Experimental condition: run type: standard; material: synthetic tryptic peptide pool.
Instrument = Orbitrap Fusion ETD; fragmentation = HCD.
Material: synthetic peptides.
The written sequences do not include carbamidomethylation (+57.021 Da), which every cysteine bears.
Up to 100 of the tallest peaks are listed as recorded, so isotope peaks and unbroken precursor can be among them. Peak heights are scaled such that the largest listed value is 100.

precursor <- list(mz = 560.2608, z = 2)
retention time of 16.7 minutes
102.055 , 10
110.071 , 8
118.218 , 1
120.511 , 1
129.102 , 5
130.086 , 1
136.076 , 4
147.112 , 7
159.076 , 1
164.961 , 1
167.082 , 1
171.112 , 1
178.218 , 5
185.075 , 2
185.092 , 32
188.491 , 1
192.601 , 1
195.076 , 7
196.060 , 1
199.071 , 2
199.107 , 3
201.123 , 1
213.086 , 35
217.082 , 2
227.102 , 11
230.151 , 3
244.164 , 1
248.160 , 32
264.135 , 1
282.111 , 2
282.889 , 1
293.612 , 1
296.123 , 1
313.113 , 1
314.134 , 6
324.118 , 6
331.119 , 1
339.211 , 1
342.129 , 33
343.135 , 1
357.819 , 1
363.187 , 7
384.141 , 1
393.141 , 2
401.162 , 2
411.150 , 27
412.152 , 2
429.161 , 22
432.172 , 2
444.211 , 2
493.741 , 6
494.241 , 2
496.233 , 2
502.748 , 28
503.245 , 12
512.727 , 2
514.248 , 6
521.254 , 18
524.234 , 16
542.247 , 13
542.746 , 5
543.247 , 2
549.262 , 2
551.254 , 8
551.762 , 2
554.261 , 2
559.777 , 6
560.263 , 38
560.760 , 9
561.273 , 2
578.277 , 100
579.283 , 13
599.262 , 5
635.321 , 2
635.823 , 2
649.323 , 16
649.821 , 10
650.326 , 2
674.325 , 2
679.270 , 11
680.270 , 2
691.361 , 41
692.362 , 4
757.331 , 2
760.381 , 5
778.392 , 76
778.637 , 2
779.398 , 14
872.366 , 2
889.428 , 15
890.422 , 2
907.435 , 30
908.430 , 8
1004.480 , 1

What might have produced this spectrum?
{"DPESLGGTDTK": "firm, 99%"}

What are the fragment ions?
102.055 (immonium E), 129.102 (y1-H2O), 130.086 (y1-NH3), 147.112 (y1), 159.076 (int. GT), 171.112 (int. LG), 185.092 (a2), 195.076 (b2-H2O), 199.071 (int. ES-H2O), 199.107 (int. PE-CO), 201.123 (int. SL), 213.086 (b2), 217.082 (int. ES), 227.102 (int. PE), 230.151 (y2-H2O), 248.160 (y2), 314.134 (a3), 324.118 (b3-H2O), 331.119 (int. GGTD), 342.129 (b3), 343.135 (b3 isotope), 363.187 (y3), 401.162 (a4), 411.150 (b4-H2O), 412.152 (b4-H2O isotope), 429.161 (b4), 493.741 (y10-H2O++), 494.241 (y10-H2O++ isotope), 502.748 (y10++), 503.245 (y10++ isotope), 514.248 (a5), 521.254 (y5), 524.234 (b5-H2O), 542.247 (b5), 543.247 (b5 isotope), 551.254 (parent-H2O++), 551.762 (parent-H2O++ isotope), 560.263 (parent++), 560.760 (parent++ isotope), 578.277 (y6), 579.283 (y6 isotope), 599.262 (b6), 691.361 (y7), 692.362 (y7 isotope), 757.331 (b8), 760.381 (y8-H2O), 778.392 (y8), 779.398 (y8 isotope), 872.366 (b9), 889.428 (y9-H2O), 890.422 (y9-H2O isotope), 907.435 (y9), 908.430 (y9 isotope), 1004.480 (y10)

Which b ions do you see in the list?
b2, b3, b4, b5, b6, b8 and b9.

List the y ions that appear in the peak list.
y1, y2, y3, y5, y6, y7, y8, y9 and y10.